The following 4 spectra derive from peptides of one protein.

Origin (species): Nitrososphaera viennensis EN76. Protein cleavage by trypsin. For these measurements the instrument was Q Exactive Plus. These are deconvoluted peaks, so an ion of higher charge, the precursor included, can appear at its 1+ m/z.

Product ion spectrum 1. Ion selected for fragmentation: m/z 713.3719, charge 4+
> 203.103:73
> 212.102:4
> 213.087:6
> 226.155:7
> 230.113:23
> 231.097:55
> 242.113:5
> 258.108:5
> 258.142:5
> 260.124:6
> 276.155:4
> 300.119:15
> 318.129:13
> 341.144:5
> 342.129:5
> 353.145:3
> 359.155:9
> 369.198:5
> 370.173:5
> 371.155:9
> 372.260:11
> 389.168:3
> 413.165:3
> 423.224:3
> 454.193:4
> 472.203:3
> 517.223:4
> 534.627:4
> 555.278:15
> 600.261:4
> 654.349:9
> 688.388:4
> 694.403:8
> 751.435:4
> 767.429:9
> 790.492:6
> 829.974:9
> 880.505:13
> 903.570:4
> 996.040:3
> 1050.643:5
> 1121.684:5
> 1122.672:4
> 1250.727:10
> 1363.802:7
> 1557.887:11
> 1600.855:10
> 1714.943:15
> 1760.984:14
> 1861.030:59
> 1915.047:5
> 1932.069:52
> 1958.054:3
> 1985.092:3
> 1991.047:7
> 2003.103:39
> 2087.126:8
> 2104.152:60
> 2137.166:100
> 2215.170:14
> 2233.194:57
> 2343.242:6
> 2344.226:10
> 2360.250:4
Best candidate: TESATQETAATTTGHLEAFLYRVPKK
Match probability: 99%
Marked peaks:
> 203.103:73 = a2
> 212.102:4 = int(TQ-H2O)
> 213.087:6 = b2-H2O
> 226.155:7 = int(PK)
> 230.113:23 = int(TQ)
> 231.097:55 = b2
> 242.113:5 = int(SAT-H2O)
> 258.108:5 = int(QE)
> 258.142:5 = unknown
> 260.124:6 = int(SAT)
> 276.155:4 = unknown
> 300.119:15 = b3-H2O
> 318.129:13 = b3
> 341.144:5 = int(TQE-H2O)
> 342.129:5 = unknown
> 353.145:3 = unknown
> 359.155:9 = int(TQE)
> 369.198:5 = unknown
> 370.173:5 = unknown
> 371.155:9 = b4-H2O
> 372.260:11 = y3
> 389.168:3 = b4
> 413.165:3 = unknown
> 423.224:3 = unknown
> 454.193:4 = unknown
> 472.203:3 = b5-H2O
> 517.223:4 = unknown
> 534.627:4 = unknown
> 555.278:15 = unknown
> 600.261:4 = b6-H2O
> 654.349:9 = unknown
> 688.388:4 = unknown
> 694.403:8 = unknown
> 751.435:4 = unknown
> 767.429:9 = unknown
> 790.492:6 = y6
> 829.974:9 = y14++
> 880.505:13 = unknown
> 903.570:4 = y7
> 996.040:3 = unknown
> 1050.643:5 = y8
> 1121.684:5 = y9
> 1122.672:4 = unknown
> 1250.727:10 = y10
> 1363.802:7 = y11
> 1557.887:11 = y13
> 1600.855:10 = unknown
> 1714.943:15 = unknown
> 1760.984:14 = unknown
> 1861.030:59 = y16
> 1915.047:5 = y17-NH3
> 1932.069:52 = y17
> 1958.054:3 = unknown
> 1985.092:3 = y18-H2O
> 1991.047:7 = unknown
> 2003.103:39 = y18
> 2087.126:8 = y19-NH3
> 2104.152:60 = y19
> 2137.166:100 = unknown
> 2215.170:14 = y20-H2O
> 2233.194:57 = y20
> 2343.242:6 = y21-H2O
> 2344.226:10 = y21-NH3
> 2360.250:4 = unknown

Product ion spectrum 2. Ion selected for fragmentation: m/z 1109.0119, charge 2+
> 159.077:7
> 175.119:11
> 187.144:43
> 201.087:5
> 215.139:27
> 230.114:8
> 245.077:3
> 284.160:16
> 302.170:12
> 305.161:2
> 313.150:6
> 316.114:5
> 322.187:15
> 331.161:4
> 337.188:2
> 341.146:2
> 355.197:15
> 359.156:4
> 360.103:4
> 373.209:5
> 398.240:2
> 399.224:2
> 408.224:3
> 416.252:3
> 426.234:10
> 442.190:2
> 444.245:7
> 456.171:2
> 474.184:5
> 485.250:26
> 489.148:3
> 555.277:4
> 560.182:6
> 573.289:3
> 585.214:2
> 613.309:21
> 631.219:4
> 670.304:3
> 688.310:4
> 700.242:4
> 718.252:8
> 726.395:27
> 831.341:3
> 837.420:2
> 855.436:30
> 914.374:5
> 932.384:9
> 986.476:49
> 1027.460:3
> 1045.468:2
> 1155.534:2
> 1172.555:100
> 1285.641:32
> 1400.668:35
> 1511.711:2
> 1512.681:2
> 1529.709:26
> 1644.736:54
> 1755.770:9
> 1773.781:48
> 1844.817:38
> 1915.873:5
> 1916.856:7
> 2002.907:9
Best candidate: TLSAAEDEDIWMELQYFR
Match probability: 99%
Marked peaks:
> 159.077:7 = int(SA)
> 175.119:11 = y1
> 187.144:43 = a2
> 201.087:5 = int(AE)
> 215.139:27 = b2
> 230.114:8 = int(SAA)
> 245.077:3 = int(ED)
> 284.160:16 = b3-H2O
> 302.170:12 = b3
> 305.161:2 = y2-NH3
> 313.150:6 = unknown
> 316.114:5 = int(AED)
> 322.187:15 = y2
> 331.161:4 = unknown
> 337.188:2 = unknown
> 341.146:2 = unknown
> 355.197:15 = b4-H2O
> 359.156:4 = int(SAAE)
> 360.103:4 = int(DED)
> 373.209:5 = b4
> 398.240:2 = unknown
> 399.224:2 = unknown
> 408.224:3 = unknown
> 416.252:3 = a5
> 426.234:10 = b5-H2O
> 442.190:2 = unknown
> 444.245:7 = b5
> 456.171:2 = unknown
> 474.184:5 = unknown
> 485.250:26 = y3
> 489.148:3 = int(EDED)
> 555.277:4 = b6-H2O
> 560.182:6 = unknown
> 573.289:3 = b6
> 585.214:2 = unknown
> 613.309:21 = y4
> 631.219:4 = unknown
> 670.304:3 = b7-H2O
> 688.310:4 = b7
> 700.242:4 = unknown
> 718.252:8 = unknown
> 726.395:27 = y5
> 831.341:3 = unknown
> 837.420:2 = y6-H2O
> 855.436:30 = y6
> 914.374:5 = b9-H2O
> 932.384:9 = b9
> 986.476:49 = y7
> 1027.460:3 = b10-H2O
> 1045.468:2 = b10
> 1155.534:2 = y8-NH3
> 1172.555:100 = y8
> 1285.641:32 = y9
> 1400.668:35 = y10
> 1511.711:2 = y11-H2O
> 1512.681:2 = y11-NH3
> 1529.709:26 = y11
> 1644.736:54 = y12
> 1755.770:9 = y13-H2O
> 1773.781:48 = y13
> 1844.817:38 = y14
> 1915.873:5 = unknown
> 1916.856:7 = unknown
> 2002.907:9 = unknown

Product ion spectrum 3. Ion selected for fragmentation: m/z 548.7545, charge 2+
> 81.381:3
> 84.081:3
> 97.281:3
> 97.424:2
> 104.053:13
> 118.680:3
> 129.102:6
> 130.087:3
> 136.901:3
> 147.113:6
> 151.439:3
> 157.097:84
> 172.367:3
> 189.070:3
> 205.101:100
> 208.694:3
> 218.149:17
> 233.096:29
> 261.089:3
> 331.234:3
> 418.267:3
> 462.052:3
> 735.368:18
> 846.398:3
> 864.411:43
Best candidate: TMEGMESIAK
Match probability: 99%
Marked peaks:
> 81.381:3 = unknown
> 84.081:3 = imm(K-NH3)
> 97.281:3 = unknown
> 97.424:2 = unknown
> 104.053:13 = imm(M)
> 118.680:3 = unknown
> 129.102:6 = y1-H2O
> 130.087:3 = y1-NH3
> 136.901:3 = unknown
> 147.113:6 = y1
> 151.439:3 = unknown
> 157.097:84 = unknown
> 172.367:3 = unknown
> 189.070:3 = int(GM)
> 205.101:100 = a2
> 208.694:3 = unknown
> 218.149:17 = y2
> 233.096:29 = b2
> 261.089:3 = int(ME)
> 331.234:3 = y3
> 418.267:3 = y4
> 462.052:3 = unknown
> 735.368:18 = y7
> 846.398:3 = y8-H2O
> 864.411:43 = y8

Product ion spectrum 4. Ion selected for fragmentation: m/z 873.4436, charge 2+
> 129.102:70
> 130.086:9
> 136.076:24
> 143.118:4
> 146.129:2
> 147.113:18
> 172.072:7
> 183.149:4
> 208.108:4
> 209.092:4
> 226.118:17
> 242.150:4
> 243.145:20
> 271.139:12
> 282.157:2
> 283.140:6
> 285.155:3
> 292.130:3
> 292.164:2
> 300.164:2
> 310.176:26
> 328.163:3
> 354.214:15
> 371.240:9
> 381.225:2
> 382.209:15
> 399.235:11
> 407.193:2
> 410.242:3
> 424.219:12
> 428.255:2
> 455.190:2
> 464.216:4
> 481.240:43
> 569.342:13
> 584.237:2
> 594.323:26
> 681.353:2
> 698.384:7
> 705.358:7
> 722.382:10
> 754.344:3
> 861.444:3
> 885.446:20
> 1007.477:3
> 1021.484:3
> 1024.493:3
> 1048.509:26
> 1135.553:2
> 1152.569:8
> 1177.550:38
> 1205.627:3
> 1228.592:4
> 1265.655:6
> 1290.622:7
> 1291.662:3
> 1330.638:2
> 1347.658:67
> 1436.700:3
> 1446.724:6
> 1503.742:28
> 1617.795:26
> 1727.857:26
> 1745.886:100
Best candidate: KNGVGIEYYQLGNYK
Match probability: 99%
Marked peaks:
> 129.102:70 = y1-H2O
> 130.086:9 = y1-NH3
> 136.076:24 = imm(Y)
> 143.118:4 = unknown
> 146.129:2 = unknown
> 147.113:18 = y1
> 172.072:7 = int(NG)
> 183.149:4 = unknown
> 208.108:4 = unknown
> 209.092:4 = unknown
> 226.118:17 = b2-NH3
> 242.150:4 = int(QL)
> 243.145:20 = b2
> 271.139:12 = int(NGV)
> 282.157:2 = b3-H2O
> 283.140:6 = b3-NH3
> 285.155:3 = int(LGN)
> 292.130:3 = int(YQ)
> 292.164:2 = y2-H2O
> 300.164:2 = b3
> 310.176:26 = y2
> 328.163:3 = int(NGVG)
> 354.214:15 = unknown
> 371.240:9 = a4
> 381.225:2 = b4-H2O
> 382.209:15 = b4-NH3
> 399.235:11 = b4
> 407.193:2 = y3-NH3
> 410.242:3 = unknown
> 424.219:12 = y3
> 428.255:2 = unknown
> 455.190:2 = int(YYQ)
> 464.216:4 = y4-NH3
> 481.240:43 = y4
> 569.342:13 = b6
> 584.237:2 = int(EYYQ)
> 594.323:26 = y5
> 681.353:2 = b7-NH3
> 698.384:7 = b7
> 705.358:7 = y6-NH3
> 722.382:10 = y6
> 754.344:3 = unknown
> 861.444:3 = b8
> 885.446:20 = y7
> 1007.477:3 = b9-NH3
> 1021.484:3 = unknown
> 1024.493:3 = unknown
> 1048.509:26 = y8
> 1135.553:2 = unknown
> 1152.569:8 = b10
> 1177.550:38 = y9
> 1205.627:3 = unknown
> 1228.592:4 = unknown
> 1265.655:6 = b11
> 1290.622:7 = unknown
> 1291.662:3 = unknown
> 1330.638:2 = y11-NH3
> 1347.658:67 = y11
> 1436.700:3 = unknown
> 1446.724:6 = y12
> 1503.742:28 = y13
> 1617.795:26 = y14
> 1727.857:26 = unknown
> 1745.886:100 = precursor

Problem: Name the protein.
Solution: DUF1428 domain-containing protein (NVIE_014490, A0A060HK66).

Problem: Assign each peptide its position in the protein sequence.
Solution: TESATQETAATTTGHLEAFLYRVPKK (7-32), KNGVGIEYYQLGNYK (50-64), TMEGMESIAK (65-74), TLSAAEDEDIWMELQYFR (75-92).

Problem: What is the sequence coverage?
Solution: Together they cover 69 out of 137 residues (50%).